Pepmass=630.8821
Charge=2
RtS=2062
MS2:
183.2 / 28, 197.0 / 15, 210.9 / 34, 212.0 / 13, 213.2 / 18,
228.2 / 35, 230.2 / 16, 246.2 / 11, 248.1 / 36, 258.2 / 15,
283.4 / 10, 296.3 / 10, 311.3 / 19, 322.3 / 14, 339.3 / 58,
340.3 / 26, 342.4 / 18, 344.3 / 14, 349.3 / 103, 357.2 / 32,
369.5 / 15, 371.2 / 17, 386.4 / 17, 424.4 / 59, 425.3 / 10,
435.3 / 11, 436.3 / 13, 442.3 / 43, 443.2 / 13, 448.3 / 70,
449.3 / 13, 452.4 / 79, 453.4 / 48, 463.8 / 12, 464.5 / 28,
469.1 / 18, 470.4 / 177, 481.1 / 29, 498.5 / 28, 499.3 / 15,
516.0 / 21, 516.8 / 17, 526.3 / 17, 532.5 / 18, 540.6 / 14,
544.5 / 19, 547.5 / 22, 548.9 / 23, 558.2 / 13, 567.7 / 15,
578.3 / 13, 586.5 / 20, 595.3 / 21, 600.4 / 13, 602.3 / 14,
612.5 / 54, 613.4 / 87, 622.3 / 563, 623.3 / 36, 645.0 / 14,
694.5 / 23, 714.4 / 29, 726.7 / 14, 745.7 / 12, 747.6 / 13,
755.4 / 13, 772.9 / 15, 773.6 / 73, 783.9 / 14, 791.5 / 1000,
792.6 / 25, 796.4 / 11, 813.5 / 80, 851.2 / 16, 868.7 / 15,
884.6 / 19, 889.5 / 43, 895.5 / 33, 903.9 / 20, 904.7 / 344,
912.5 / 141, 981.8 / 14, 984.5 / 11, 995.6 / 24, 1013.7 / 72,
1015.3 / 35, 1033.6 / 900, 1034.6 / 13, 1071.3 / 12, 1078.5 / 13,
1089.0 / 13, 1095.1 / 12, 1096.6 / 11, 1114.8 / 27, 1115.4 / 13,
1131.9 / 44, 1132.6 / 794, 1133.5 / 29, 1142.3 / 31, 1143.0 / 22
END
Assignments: 248.1 y2 +TK; 349.3 y3 +T; 448.3 y4 +V; 547.5 y5 +V; 694.5 y6 +F; 791.5 y7 +P; 904.7 y8 +L; 1033.6 y9 +E; 1132.6 y10 +V; 228.2 b2 +KV; 357.2 b3 +E; 470.4 b4 +L; 714.4 b6 +PF; 813.5 b7 +V; 912.5 b8 +V; 1013.7 b9 +T; 773.6 y7-H2O; 339.3 b3-H2O; 895.5 b8-NH3; 995.6 b9-H2O; 442.3 a4; 622.3 p-H2O(2+); 449.3 y4+i; 792.6 y7+i; 1034.6 y9+i; 1133.5 y10+i
Suggested sequence: KVELPFVVTTK
Estimated probability: 99%
Modified residues: none; Theoretical neutral mass: 1259.7489 Da; Precursor error: +0.6 ppm; Neutral mass: 1259.750 Da; Order not fixed by the main ion series: T10-K11

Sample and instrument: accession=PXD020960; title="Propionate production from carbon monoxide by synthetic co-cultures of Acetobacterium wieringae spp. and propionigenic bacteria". The study covers Acetobacterium wieringae and Anaerotignum neopropionicum DSM 3847. Experimental condition: strain: Acetobacterium wieringae strain JM + Anaerotignum neopropionicum DSM 3847; material: cell pellet; treatment: carbon monoxide with 20 mM acetate; medium: basal medium with 1 mM formate, 0.1 g/L yeast extract, 20 mM acetate, CO/N2/CO2 (50:30:20) headspace; time: day 15; extract: SDS lysate, in-gel trypsin digest; fraction: gel slice 2. The protein sample was treated with trypsin for digestion. Fragmentation: CID; instrument: LTQ Orbitrap. Expect fragment mass errors of up to 0.5 m/z.